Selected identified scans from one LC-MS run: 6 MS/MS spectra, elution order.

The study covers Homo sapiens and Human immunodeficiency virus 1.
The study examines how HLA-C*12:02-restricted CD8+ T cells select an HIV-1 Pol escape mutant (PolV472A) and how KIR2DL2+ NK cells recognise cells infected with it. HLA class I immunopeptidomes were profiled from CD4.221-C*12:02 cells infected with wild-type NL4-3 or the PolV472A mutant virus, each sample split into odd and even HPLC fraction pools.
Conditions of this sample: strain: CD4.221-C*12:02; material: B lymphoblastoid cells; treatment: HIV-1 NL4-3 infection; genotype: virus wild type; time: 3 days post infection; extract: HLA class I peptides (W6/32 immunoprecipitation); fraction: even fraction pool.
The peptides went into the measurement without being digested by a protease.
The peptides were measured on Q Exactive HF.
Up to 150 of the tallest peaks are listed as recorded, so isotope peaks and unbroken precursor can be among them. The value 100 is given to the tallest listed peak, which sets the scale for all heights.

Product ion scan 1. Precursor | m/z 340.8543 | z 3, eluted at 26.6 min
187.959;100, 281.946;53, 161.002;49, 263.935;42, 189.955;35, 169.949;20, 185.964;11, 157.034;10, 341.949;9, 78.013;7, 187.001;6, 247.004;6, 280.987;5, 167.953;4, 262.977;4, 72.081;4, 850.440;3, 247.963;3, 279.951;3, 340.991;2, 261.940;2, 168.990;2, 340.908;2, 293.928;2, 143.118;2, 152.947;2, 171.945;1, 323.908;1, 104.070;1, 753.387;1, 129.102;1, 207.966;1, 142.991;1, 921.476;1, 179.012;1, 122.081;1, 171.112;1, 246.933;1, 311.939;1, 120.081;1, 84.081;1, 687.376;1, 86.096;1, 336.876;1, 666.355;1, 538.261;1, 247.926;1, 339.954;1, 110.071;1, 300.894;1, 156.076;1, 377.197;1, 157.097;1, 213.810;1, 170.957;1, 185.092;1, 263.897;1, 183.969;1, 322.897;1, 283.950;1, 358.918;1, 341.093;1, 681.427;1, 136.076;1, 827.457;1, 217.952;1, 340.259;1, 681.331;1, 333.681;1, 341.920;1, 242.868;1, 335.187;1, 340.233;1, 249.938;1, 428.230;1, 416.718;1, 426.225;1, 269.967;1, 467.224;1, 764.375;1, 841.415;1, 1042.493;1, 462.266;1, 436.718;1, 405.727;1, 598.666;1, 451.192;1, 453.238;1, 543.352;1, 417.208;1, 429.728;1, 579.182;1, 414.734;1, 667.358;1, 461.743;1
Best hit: VAPSKAREY
Confidence: highly likely
Annotation: 467.22 (y3), 538.26 (y4), 666.36 (y5), 333.68 (y5++), 753.39 (y6), 377.20 (y6++), 850.44 (y7), 921.48 (y8), 171.11 (b2), 416.72 (y7-H2O++), 417.21 (y7-NH3++), 143.12 (a2), 72.08 (V immonium), 84.08 (K-NH3 immonium), 136.08 (Y immonium), 667.36 (y5 iso1)

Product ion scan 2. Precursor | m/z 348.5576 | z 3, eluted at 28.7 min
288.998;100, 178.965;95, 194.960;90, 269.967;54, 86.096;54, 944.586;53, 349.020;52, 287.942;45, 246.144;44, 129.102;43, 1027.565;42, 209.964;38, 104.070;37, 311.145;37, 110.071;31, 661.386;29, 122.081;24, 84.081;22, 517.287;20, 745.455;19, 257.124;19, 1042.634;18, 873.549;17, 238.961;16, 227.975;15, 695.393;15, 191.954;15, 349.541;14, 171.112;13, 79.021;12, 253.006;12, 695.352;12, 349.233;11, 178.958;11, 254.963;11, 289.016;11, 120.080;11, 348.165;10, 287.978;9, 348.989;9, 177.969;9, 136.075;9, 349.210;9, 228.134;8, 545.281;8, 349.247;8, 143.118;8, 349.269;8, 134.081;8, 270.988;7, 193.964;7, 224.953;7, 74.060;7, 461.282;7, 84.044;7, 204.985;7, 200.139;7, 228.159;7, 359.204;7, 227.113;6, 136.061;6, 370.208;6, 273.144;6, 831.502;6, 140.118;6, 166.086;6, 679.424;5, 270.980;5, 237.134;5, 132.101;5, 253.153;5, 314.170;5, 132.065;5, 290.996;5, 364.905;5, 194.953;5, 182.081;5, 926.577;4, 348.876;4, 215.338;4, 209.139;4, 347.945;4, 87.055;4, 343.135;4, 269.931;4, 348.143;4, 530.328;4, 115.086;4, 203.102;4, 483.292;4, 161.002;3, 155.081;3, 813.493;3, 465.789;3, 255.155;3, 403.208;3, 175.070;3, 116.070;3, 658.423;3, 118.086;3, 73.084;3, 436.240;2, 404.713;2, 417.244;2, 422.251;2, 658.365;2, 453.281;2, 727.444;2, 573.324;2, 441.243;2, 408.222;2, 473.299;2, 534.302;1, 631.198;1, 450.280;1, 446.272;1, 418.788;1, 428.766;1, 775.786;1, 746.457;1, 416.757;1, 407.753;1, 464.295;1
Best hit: VAKSKLREL
Confidence: highly likely
Annotation: 132.10 (y1), 417.24 (y3), 530.33 (y4), 658.42 (y5), 745.46 (y6), 873.55 (y7), 944.59 (y8), 171.11 (b2), 727.44 (y6-H2O), 428.77 (y7-NH3++), 926.58 (y8-H2O), 143.12 (a2), 84.04 (E-H2O immonium), 84.08 (K-NH3 immonium), 86.10 (L/I immonium), 746.46 (y6 iso1)

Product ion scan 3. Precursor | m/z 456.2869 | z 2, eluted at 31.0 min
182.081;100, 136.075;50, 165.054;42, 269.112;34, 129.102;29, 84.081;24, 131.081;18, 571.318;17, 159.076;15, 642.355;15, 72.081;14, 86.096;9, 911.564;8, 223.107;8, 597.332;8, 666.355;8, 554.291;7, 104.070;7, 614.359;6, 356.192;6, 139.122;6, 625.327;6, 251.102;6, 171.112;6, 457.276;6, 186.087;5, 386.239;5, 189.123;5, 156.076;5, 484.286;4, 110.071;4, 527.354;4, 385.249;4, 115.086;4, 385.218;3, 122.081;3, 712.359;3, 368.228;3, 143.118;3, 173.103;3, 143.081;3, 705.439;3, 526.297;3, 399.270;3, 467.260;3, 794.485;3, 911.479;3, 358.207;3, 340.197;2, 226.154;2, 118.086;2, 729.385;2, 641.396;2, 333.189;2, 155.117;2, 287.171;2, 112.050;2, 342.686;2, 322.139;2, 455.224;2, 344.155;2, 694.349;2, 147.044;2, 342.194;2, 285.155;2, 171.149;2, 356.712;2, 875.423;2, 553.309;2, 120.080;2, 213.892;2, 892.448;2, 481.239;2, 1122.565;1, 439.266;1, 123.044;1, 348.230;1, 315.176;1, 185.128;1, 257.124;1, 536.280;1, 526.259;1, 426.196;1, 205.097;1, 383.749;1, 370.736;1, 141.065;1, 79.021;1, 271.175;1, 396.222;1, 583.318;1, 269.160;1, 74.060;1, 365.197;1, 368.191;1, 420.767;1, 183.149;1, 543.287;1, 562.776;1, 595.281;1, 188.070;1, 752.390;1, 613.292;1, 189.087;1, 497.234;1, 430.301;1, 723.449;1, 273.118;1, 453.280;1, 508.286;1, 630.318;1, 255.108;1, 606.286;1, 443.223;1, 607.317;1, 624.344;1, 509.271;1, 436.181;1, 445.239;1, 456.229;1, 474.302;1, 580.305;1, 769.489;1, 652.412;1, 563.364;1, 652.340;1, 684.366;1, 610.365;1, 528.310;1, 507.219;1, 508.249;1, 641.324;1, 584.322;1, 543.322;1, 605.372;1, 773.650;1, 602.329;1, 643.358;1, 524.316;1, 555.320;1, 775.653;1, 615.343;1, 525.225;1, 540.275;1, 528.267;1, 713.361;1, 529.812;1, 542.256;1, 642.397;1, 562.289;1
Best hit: AAKNPKIAV
Confidence: highly likely
Annotation: 118.09 (y1), 189.12 (y2), 430.30 (y4), 527.35 (y5), 641.40 (y6), 769.49 (y7), 385.25 (y7++), 420.77 (y8++), 143.08 (b2), 271.18 (b3), 385.22 (b4), 610.37 (b6), 723.45 (b7), 794.49 (b8), 171.11 (y2-H2O), 368.19 (b4-NH3), 705.44 (b7-H2O), 115.09 (a2), 911.56 (parent), 72.08 (V immonium), 84.08 (K-NH3 immonium), 86.10 (L/I immonium), 642.40 (y6 iso1)

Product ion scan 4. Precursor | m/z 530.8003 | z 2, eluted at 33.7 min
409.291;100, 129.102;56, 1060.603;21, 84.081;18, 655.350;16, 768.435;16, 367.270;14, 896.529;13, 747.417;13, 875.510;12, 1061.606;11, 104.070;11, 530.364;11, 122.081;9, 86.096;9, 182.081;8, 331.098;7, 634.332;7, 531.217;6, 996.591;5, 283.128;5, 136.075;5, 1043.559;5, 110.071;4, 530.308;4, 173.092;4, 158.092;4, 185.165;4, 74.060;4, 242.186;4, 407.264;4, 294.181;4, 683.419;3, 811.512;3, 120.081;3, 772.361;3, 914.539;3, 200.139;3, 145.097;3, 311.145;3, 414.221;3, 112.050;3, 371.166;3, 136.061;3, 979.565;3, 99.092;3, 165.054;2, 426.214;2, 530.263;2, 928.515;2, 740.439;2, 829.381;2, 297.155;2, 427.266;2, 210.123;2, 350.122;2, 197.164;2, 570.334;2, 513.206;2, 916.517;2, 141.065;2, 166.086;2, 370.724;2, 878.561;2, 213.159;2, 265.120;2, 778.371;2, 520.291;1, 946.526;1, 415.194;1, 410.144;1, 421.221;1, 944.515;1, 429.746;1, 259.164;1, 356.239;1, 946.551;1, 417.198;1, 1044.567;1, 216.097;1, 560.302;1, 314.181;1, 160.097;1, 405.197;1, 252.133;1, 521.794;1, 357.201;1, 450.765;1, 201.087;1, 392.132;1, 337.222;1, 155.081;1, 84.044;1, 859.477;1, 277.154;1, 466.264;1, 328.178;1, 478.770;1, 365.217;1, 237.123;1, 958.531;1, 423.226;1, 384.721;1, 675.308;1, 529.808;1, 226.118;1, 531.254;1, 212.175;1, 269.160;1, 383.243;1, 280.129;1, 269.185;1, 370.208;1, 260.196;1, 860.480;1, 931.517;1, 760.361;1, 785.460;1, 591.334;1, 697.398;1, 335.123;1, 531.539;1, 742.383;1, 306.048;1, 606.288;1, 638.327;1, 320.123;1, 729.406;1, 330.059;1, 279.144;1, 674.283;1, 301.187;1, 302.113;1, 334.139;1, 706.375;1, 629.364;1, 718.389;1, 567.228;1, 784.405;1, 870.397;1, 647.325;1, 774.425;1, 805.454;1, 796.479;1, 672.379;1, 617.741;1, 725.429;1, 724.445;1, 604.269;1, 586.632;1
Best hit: NAKLNVRVM[Oxidation]
Confidence: highly likely
Annotation: 265.12 (y2), 421.22 (y3), 520.29 (y4), 634.33 (y5), 747.42 (y6), 875.51 (y7), 946.55 (y8), 314.18 (b3), 427.27 (b4), 796.48 (b7), 252.13 (y4-NH3++), 570.33 (y5-CH4SO), 683.42 (y6-CH4SO), 811.51 (y7-CH4SO), 429.75 (y7-NH3++), 297.16 (b3-NH3), 158.09 (a2), 521.79 (parent-H2O++), 84.08 (K-NH3 immonium), 86.10 (L/I immonium)

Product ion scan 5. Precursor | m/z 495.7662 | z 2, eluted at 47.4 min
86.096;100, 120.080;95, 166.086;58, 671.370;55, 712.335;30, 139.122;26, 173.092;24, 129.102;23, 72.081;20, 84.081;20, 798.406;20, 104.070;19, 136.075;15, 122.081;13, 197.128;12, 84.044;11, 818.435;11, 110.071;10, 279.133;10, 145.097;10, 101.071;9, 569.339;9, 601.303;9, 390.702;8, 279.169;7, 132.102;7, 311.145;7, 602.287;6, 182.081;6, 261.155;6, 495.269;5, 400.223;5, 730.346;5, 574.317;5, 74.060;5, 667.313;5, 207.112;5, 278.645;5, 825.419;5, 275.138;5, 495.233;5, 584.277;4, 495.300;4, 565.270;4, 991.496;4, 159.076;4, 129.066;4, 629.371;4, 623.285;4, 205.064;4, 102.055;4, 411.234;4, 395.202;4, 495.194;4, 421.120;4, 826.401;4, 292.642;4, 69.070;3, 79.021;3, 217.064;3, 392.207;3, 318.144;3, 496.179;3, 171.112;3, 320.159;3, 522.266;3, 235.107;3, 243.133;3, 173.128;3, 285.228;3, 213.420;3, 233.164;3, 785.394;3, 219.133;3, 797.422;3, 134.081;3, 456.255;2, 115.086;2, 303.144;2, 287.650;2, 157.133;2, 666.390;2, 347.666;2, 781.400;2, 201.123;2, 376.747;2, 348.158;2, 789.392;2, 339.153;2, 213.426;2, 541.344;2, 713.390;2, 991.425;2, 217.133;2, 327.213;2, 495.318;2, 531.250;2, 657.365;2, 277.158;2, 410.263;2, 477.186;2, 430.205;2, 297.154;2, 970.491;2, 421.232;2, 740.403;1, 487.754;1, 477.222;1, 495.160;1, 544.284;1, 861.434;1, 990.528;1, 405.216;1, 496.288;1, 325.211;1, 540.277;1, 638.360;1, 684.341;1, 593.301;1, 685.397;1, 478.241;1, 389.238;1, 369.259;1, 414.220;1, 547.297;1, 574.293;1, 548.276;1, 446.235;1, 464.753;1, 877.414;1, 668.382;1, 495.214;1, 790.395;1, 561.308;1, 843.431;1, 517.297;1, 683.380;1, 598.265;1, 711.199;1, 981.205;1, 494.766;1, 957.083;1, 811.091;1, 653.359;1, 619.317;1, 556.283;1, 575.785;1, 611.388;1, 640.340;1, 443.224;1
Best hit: TAFPGGAKEL
Confidence: almost certain
Annotation: 132.10 (y1), 389.24 (y3), 517.30 (y5), 574.32 (y6), 671.37 (y7), 818.44 (y8), 173.09 (b2), 320.16 (b3), 531.25 (b6), 602.29 (b7), 243.13 (y2-H2O), 653.36 (y7-H2O), 584.28 (b7-H2O), 74.06 (a1), 145.10 (a2), 574.29 (a7), 990.53 (parent), 411.23 (int. PGGAK), 540.28 (int. PGGAKE), 84.04 (E-H2O immonium), 84.08 (K-NH3 immonium), 86.10 (L/I immonium), 102.06 (E immonium), 120.08 (F immonium)

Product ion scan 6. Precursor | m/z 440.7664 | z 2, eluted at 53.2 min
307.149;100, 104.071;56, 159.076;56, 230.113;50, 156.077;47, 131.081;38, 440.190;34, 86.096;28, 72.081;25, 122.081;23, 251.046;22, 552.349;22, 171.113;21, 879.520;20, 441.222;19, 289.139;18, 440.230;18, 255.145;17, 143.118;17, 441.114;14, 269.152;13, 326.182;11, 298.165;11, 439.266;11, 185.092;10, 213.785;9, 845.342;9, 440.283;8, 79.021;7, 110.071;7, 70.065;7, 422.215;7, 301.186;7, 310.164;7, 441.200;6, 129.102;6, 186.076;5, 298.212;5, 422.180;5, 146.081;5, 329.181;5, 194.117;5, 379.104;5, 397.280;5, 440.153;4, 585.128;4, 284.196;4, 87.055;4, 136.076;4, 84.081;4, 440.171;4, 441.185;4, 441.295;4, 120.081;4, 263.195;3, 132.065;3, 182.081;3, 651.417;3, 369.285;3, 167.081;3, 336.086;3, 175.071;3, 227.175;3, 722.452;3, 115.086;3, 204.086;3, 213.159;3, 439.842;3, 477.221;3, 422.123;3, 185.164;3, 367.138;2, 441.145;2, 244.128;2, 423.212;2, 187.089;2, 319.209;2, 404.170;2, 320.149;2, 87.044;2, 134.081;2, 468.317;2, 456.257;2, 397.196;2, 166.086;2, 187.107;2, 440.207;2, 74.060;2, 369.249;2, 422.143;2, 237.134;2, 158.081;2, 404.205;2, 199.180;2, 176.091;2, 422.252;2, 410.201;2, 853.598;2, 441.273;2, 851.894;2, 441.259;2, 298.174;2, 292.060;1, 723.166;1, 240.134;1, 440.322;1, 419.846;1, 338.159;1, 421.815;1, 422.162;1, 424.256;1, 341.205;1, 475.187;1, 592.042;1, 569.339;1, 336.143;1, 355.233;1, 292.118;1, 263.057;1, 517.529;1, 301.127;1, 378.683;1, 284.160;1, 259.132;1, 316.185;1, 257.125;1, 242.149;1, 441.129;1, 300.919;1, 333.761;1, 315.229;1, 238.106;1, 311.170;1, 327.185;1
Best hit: SAAVLLAVH
Confidence: almost certain
Annotation: 156.08 (y1), 255.15 (y2), 326.18 (y3), 552.35 (y5), 651.42 (y6), 722.45 (y7), 159.08 (b2), 230.11 (b3), 329.18 (b4), 237.13 (y2-H2O), 424.26 (b5-H2O), 131.08 (a2), 301.19 (a4), 242.15 (int. AAV), 284.20 (int. AVL), 298.21 (int. LLA), 355.23 (int. AAVL), 397.28 (int. AVLL), 72.08 (V immonium), 86.10 (L/I immonium), 110.07 (H immonium), 327.19 (y3 iso1)